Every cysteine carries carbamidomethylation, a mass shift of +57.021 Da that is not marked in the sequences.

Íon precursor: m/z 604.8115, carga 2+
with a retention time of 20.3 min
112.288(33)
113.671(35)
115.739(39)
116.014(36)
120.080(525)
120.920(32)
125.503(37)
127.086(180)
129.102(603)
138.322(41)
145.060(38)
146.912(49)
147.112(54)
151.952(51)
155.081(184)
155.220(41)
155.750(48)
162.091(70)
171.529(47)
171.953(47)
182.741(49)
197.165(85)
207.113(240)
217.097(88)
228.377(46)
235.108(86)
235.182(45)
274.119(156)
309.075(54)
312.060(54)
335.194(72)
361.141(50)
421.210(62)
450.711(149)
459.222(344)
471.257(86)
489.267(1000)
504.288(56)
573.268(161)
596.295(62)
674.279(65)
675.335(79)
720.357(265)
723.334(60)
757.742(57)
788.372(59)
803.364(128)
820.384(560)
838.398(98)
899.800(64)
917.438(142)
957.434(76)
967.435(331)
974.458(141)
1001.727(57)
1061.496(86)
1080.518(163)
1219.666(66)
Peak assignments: [(129.102, "y1-H2O"), (147.112, "y1"), (335.194, "y3"), (471.257, "y5-H2O"), (489.267, "y5"), (596.295, "p-NH3^2"), (675.335, "y7"), (720.357, "b6"), (820.384, "y8-H2O"), (838.398, "y8"), (967.435, "y9"), (1080.518, "y10")]
Match: KIEYADPGSTK, 0.99
Mods: none; Calculated monoisotopic mass: 1207.6085 Da; Precursor error: -0.0 ppm; Share of listed intensity explained: 44%; Backbone bonds with an ion: 7 of 10; Source protein: VWFA domain-containing protein (Fjoh_2058, A5FI82); Protein positions: 1776-1786; Stretches of unproven order: A5-D6, P7-G8, S9-T10

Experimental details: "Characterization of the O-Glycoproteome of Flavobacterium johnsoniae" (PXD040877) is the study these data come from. The sample material stems from Flavobacterium johnsoniae UW101. Sample conditions: strain: UW101; extract: SDS-PAGE gel bands, trypsin digest. Peptides were generated by digestion with trypsin. MS instrument: Orbitrap Fusion Lumos.